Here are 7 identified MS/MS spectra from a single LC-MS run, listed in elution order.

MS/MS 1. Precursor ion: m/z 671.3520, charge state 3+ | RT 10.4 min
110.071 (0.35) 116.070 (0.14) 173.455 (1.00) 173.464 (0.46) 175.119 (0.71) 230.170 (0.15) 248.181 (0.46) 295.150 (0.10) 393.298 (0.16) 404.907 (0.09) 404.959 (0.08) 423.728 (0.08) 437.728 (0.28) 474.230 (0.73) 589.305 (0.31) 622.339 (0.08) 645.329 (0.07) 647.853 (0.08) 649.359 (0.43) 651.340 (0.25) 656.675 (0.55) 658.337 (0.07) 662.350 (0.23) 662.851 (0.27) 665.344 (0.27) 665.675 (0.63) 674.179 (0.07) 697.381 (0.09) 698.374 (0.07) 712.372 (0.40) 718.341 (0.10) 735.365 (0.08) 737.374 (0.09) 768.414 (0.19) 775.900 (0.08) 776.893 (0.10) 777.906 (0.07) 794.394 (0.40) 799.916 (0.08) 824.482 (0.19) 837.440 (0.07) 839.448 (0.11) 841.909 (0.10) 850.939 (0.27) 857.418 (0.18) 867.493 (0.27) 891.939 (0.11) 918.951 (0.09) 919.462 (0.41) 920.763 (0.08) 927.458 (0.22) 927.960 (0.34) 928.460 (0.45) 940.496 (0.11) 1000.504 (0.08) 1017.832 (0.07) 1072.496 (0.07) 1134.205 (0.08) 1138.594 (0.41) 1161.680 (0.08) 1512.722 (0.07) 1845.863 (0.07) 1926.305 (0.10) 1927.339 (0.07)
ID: (tmt)-TEEERPTTAAGTNLHR
Certainty: confident
Lower-ranked matches: none
What each peak is:
y1+ 175.119
y6+ 697.381
y7+ 768.414
y8+ 839.448
y9+ 940.496
y11+ 1138.594
y12++ 647.853
y13++ 712.372
y14++ 776.893
b3+ 589.305
b4+ 718.341
b5++ 437.728
b10++ 658.337
b12++ 737.374
b13++ 794.394
b14++ 850.939
b15++ 919.462
y2-NH3+ 295.150
y5-H2O+ 622.339
b5-NH3+ 857.418
p-H2O+++ 665.344
p-NH3+++ 665.675
immonium H 110.071
cleaved tag 230.170

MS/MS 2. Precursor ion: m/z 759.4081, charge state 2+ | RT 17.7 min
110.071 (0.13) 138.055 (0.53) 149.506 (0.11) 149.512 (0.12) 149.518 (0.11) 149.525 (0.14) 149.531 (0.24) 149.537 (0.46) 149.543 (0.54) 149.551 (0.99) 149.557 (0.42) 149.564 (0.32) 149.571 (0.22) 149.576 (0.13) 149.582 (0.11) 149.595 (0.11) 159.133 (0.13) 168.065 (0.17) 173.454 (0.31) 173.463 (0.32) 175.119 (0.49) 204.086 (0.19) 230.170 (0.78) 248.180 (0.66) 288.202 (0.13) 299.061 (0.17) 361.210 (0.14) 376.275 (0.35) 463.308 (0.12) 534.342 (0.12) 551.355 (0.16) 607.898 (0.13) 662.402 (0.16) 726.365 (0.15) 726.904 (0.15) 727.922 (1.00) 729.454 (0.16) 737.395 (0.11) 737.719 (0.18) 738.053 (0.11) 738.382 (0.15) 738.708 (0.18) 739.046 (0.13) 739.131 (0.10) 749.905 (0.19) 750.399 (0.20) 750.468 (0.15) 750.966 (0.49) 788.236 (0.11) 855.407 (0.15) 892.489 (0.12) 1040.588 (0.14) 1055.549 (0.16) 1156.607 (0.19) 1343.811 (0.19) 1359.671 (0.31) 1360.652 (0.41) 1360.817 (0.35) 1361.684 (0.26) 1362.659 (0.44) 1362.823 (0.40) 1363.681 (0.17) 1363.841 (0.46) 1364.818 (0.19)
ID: (tmt)-MTYTEQASK(tmt) isolated at M+1
Certainty: probable
Lower-ranked matches: none
What each peak is:
y1+ 376.275
y2+ 463.308
y3+ 534.342
y4+ 662.402
y6+ 892.489
y7+ 1055.549
y8+ 1156.607
b1+ 361.210
b4+ 726.365
b5+ 855.407
p-H2O++ 749.905
p-NH3++ 750.399
cleaved tag 230.170

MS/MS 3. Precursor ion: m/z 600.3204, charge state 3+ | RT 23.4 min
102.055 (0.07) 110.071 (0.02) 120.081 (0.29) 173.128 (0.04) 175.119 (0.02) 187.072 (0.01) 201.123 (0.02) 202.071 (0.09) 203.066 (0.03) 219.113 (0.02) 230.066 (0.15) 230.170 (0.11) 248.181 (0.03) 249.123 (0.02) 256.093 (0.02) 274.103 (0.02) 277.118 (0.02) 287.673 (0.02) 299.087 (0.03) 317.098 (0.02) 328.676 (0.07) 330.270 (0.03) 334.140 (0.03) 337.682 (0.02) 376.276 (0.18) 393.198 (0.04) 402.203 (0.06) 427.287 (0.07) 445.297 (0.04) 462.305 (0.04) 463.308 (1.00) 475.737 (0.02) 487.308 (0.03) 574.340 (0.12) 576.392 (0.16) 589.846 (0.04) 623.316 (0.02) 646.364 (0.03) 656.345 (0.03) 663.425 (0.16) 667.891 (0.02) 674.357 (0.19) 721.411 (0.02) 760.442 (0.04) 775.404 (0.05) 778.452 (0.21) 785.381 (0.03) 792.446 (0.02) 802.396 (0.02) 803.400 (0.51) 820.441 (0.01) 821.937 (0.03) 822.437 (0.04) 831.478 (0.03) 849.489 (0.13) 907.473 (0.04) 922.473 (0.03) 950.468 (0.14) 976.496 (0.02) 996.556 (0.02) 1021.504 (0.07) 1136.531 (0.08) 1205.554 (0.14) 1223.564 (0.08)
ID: (tmt)-ESK(succ)EFADSISK(tmt)
Certainty: probable
Lower-ranked matches: none
What each peak is:
y1+ 376.276
y2+ 463.308
y3+ 576.392
y4+ 663.425
y5+ 778.452
y6+ 849.489
y7+ 996.556
b3+ 674.357
b3++ 337.682
b4+ 803.400
b4++ 402.203
b5+ 950.468
b5++ 475.737
b6+ 1021.504
b7+ 1136.531
b8+ 1223.564
y2-H2O+ 445.297
y5-H2O+ 760.442
y6-H2O+ 831.478
b3-H2O+ 656.345
b3-H2O++ 328.676
b4-H2O+ 785.381
b4-H2O++ 393.198
b8-H2O+ 1205.554
a3+ 646.364
a4+ 775.404
a5+ 922.473
int SI-CO 173.128
int AD 187.072
int SI 201.123
int DS 203.066
int FA 219.113
int EF-CO 249.123
int ADS-H2O 256.093
int ADS 274.103
int EF 277.118
int FAD 334.140
immonium E 102.055
immonium F 120.081
cleaved tag 230.170

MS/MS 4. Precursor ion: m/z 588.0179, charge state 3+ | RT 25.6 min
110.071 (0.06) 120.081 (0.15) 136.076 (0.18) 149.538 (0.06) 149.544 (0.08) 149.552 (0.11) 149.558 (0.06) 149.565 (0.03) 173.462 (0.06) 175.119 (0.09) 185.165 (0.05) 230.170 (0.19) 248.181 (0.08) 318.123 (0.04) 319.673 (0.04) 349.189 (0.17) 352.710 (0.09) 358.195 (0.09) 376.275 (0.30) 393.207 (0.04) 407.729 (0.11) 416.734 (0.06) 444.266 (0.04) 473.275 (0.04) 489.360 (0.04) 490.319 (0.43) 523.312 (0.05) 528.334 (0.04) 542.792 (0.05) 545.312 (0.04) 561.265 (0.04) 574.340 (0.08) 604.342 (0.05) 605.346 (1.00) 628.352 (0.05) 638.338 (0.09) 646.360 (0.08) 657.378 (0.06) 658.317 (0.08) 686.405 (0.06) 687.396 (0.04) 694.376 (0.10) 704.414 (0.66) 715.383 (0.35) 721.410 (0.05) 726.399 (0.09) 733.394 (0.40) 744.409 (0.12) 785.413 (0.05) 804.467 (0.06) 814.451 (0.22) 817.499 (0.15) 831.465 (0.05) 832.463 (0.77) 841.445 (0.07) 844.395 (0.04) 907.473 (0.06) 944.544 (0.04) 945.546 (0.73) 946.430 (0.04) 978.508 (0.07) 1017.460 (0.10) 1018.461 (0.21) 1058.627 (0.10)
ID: (tmt)-DVTTSVLIVN(deam)NK(tmt)
Certainty: confident
Lower-ranked matches: none
What each peak is:
y1+ 376.275
y2+ 490.319
y3+ 605.346
y4+ 704.414
y4++ 352.710
y5+ 817.499
b2+ 444.266
b3+ 545.312
b4+ 646.360
b5+ 733.394
b6+ 832.463
b7+ 945.546
b8+ 1058.627
y4-H2O+ 686.405
b4-H2O+ 628.352
b5-H2O+ 715.383
b6-H2O+ 814.451
a6+ 804.467
cleaved tag 230.170

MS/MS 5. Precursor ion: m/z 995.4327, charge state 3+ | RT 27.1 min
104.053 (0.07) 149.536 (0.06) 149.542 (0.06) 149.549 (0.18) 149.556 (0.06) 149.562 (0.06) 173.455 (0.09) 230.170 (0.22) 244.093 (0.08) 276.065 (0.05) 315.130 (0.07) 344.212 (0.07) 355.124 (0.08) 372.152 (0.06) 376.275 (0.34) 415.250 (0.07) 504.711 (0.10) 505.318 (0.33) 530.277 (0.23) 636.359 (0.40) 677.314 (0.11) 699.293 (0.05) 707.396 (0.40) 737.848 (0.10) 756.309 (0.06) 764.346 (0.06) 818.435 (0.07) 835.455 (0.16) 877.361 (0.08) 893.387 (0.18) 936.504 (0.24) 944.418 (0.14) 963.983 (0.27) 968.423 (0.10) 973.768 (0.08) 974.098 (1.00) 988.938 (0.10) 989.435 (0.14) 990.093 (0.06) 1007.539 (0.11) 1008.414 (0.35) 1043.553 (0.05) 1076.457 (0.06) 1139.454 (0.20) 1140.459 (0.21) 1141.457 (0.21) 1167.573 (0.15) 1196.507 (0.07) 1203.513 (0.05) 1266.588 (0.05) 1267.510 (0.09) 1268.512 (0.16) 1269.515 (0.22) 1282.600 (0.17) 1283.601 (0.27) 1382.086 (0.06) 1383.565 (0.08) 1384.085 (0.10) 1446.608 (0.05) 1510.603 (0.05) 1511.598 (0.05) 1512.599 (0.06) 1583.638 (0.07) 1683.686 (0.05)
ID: (tmt)-NADM(ox)SEDMQQDAVDC(cam)ATQAMEK(tmt) + a sodium ion in place of a proton (+21.982 Da) (site open)
Certainty: probable
Lower-ranked matches: none
What each peak is:
y1+ 376.275
y2+ 505.318
y3+ 636.359
y4+ 707.396
y5+ 835.455
y6+ 936.504
y7+ 1007.539
y8+ 1167.573
y11++ 737.848
y15++ 988.938
b1+ 344.212
b2+ 415.250
b3+ 530.277
b4+ 677.314
b5+ 764.346
b6+ 893.387
b7+ 1008.414
b8+ 1139.454
b9+ 1267.510
b11+ 1510.603
y5-NH3+ 818.435
b7-CH4SO+ 944.418
b9-CH4SO+ 1203.513
b11-CH4SO+ 1446.608
p-CH4SO+++ 974.098
p-H2O+++ 989.435
int QD 244.093
int QDA 315.130
int QQD 372.152
immonium M 104.053
cleaved tag 230.170
b8+ isotope 1140.459
b8+ 2nd isotope 1141.457
b11+ isotope 1511.598
b11+ 2nd isotope 1512.599

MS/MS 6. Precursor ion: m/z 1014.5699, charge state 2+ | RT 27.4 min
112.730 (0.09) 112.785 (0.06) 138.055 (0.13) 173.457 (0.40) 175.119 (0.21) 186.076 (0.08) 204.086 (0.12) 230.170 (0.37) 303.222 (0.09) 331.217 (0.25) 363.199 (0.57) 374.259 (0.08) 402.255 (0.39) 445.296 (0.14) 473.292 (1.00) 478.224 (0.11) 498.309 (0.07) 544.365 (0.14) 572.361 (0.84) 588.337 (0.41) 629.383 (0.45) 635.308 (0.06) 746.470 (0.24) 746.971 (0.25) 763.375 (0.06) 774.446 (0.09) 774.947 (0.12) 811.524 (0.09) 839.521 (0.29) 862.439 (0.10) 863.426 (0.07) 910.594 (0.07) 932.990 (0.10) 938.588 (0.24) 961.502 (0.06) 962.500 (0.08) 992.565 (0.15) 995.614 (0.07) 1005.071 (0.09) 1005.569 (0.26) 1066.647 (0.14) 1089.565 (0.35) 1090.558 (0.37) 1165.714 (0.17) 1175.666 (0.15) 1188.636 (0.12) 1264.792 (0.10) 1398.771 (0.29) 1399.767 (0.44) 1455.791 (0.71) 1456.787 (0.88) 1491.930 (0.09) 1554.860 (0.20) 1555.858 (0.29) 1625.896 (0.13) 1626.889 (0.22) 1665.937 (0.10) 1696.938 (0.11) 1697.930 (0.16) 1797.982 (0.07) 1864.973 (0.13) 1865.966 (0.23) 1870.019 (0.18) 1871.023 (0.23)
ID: (tmt)-TAAVGPLVGAVVQGTNSTR isolated at M+1
Certainty: probable
Lower-ranked matches: none
What each peak is:
y1+ 175.119
y3+ 363.199
y6+ 635.308
y7+ 763.375
y8+ 862.439
y9+ 961.502
y11+ 1089.565
y12+ 1188.636
y14+ 1398.771
y15+ 1455.791
y16+ 1554.860
y17+ 1625.896
y18+ 1696.938
b1+ 331.217
b2+ 402.255
b3+ 473.292
b4+ 572.361
b5+ 629.383
b7+ 839.521
b8+ 938.588
b9+ 995.614
b10+ 1066.647
b11+ 1165.714
b12+ 1264.792
a1+ 303.222
a2+ 374.259
a3+ 445.296
a4+ 544.365
a7+ 811.524
a8+ 910.594
p-H2O++ 1005.071
p-NH3++ 1005.569
cleaved tag 230.170
y9+ isotope 962.500
y11+ isotope 1090.558
y14+ isotope 1399.767
y15+ isotope 1456.787
y16+ isotope 1555.858
y17+ isotope 1626.889
y18+ isotope 1697.930

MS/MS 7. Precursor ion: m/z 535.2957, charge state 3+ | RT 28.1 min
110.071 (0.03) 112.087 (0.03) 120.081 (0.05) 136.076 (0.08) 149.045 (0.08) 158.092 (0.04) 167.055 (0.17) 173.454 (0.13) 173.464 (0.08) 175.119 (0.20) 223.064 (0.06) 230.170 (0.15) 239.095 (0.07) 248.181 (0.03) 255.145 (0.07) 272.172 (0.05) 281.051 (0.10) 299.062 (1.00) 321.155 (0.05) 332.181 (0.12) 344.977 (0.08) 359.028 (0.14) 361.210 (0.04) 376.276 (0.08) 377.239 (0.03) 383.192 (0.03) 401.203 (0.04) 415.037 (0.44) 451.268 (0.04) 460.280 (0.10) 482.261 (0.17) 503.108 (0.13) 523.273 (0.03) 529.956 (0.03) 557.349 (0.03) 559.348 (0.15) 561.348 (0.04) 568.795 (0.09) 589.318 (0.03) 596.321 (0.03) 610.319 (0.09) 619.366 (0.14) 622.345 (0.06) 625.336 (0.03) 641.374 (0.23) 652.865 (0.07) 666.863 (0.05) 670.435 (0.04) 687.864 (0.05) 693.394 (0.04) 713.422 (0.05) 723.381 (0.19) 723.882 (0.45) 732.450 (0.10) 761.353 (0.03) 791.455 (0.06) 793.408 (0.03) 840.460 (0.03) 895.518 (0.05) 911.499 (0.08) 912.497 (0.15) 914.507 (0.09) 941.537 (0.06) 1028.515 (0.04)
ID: (tmt)-MVVPGLDGAQIPR with a sodium ion in place of a proton (+21.982 Da) (unlocalised)
Certainty: probable
Lower-ranked matches: none
What each peak is:
y1+ 175.119
y2+ 272.172
y6+ 641.374
y10++ 523.273
y12++ 622.345
b1+ 361.210
b2+ 460.280
b3+ 559.348
b5+ 713.422
y1-NH3+ 158.092
y2-NH3+ 255.145
y7-NH3+ 761.353
y10-NH3+ 1028.515
immonium R-NH3 112.087
cleaved tag 230.170

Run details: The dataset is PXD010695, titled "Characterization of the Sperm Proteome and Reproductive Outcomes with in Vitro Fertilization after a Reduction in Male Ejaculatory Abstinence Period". Organism(s): Homo sapiens. Sample details: material: sperm from semen; clinical group: normal. For digestion, trypsin was used. MS/MS on Orbitrap Fusion, fragmentation by HCD.